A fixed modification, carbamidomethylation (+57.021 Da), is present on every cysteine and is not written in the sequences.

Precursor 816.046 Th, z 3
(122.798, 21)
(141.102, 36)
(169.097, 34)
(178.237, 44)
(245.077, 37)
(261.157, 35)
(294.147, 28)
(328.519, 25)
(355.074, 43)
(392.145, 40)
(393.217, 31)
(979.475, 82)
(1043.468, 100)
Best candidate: APPPPPYNPTQENPSSDYTVM(+15.99)K
Assignment confidence: possible, 60%
Peaks accounted for: a2 at 141.10; b2 at 169.10; y2 at 294.15; y3 at 393.22; y9-CH4SO at 979.48; y9 at 1043.47

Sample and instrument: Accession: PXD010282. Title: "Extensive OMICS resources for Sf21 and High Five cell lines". Species listed for the study: Spodoptera frugiperda and Trichoplusia ni. Protein digestion was performed with trypsin. Charge deconvolution was applied to those fragments whose charge was readable.